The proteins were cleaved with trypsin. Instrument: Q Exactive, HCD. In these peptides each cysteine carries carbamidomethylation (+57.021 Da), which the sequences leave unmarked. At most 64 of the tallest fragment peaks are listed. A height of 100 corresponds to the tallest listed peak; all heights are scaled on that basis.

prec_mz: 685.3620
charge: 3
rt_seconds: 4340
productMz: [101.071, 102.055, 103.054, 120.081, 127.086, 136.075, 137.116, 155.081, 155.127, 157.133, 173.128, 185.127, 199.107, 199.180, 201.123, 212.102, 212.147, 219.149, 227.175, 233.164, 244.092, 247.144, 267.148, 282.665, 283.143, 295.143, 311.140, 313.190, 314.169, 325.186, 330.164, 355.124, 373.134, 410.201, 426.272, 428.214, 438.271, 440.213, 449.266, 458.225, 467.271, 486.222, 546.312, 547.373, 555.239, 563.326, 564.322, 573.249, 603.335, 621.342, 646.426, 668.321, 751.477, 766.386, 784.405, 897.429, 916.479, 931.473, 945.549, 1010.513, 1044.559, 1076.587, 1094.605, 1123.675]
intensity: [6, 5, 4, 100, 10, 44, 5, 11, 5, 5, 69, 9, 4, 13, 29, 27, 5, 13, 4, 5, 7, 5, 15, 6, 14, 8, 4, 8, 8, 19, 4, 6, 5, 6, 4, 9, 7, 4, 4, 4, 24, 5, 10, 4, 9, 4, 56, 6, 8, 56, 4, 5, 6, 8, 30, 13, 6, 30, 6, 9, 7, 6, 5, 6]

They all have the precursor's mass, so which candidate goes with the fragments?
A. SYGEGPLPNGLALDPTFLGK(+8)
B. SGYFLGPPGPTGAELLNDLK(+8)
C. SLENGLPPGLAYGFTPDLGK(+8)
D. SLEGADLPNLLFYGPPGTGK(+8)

Which one? D, SLEGADLPNLLFYGPPGTGK(+8). Number of matched b and y ions: 2 for A, 1 for B, 4 for C and 15 for D.

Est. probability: 0.99
Matched peaks: 155.127 = y1, 212.147 = y2, 467.271 = y5, 564.322 = y6, 282.665 = y6(2+), 621.342 = y7, 784.405 = y8, 931.473 = y9, 1044.559 = y10, 201.123 = b2, 330.164 = b3, 458.225 = b5, 573.249 = b6, 897.429 = b9, 1010.513 = b10, 137.116 = y1-18, 546.312 = y6-18, 603.335 = y7-18, 440.213 = b5-18, 555.239 = b6-18, 668.321 = b7-18, 173.128 = a2, 127.086 = internal GP-28, 155.081 = internal GP, 199.180 = internal LL-28, 212.102 = internal PN, 227.175 = internal LL, 244.092 = internal GAD, 283.143 = internal FY-28, 311.140 = internal FY, 325.186 = internal LPN, 373.134 = internal EGAD, 410.201 = internal PPGTG, 438.271 = internal LPNL, 102.055 = imm(E), 120.081 = imm(F), 136.075 = imm(Y)